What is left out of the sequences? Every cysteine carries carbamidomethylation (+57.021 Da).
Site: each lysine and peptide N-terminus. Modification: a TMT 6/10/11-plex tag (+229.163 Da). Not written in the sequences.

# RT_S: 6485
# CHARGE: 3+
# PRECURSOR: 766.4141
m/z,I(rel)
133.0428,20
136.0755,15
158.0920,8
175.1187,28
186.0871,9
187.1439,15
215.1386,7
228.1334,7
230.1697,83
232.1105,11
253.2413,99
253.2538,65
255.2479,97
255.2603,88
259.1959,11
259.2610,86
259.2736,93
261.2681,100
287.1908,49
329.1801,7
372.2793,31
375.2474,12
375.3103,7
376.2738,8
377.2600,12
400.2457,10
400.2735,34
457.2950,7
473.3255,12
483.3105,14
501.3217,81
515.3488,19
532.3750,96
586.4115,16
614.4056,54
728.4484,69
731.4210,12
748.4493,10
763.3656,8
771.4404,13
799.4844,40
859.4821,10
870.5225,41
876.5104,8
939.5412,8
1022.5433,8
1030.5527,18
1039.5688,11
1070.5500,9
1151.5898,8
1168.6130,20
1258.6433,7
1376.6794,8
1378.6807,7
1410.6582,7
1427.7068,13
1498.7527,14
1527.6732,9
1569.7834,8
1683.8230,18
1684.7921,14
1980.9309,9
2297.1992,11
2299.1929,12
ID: GITINAACVEYQTDKR
Reliability: 99%
Runners-up: none close
Modifications: only the fixed ones; Elemental formula: C93[13C]8H167N25[15N]2O31S; Theoretical neutral mass: 2296.2251 Da; Explained intensity: 53%; Bonds covered: 14 of 15; Precursor neutral mass: 2296.220 Da; Order not shown by the fragments: T13-D14
Peak assignments: imm(C(cam)) at 133.0428, imm(Y) at 136.0755, y1-NH3 at 158.0920, y1 at 175.1187, internal NA at 186.0871, internal IT-CO at 187.1439, internal IT at 215.1386, internal IN at 228.1334, whole tag at 230.1697, a1 at 259.1959, b1 at 287.1908, internal TIN at 329.1801, a2 at 372.2793, b2 at 400.2735, a3 at 473.3255, b3-H2O at 483.3105, b3 at 501.3217, y2-NH3 at 515.3488, y2 at 532.3750, a4 at 586.4115, b4 at 614.4056, b5 at 728.4484, y4-NH3 at 731.4210, y4 at 748.4493, b6 at 799.4844, y5-NH3 at 859.4821, b7 at 870.5225, y5 at 876.5104, y6-NH3 at 1022.5433, b8 at 1030.5527, y6 at 1039.5688, y7-NH3 at 1151.5898, y7 at 1168.6130, y9 at 1427.7068, y10 at 1498.7527, y11 at 1569.7834, y12 at 1683.8230

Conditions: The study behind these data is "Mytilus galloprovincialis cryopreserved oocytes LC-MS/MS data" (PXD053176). Derived from Mytilus galloprovincialis. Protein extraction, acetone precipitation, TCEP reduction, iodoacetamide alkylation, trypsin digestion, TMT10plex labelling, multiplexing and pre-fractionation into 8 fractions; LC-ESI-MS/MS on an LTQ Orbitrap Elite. Experimental condition: material: oocytes; multiplexed conditions: seawater control, DMSO 1.5 M, ethylene glycol 1.5 M, each cryoprotectant with flash freezing or monitored slow freezing; fraction: 5. Protein digestion was performed with trypsin. The spectra were recorded on LTQ Orbitrap Elite.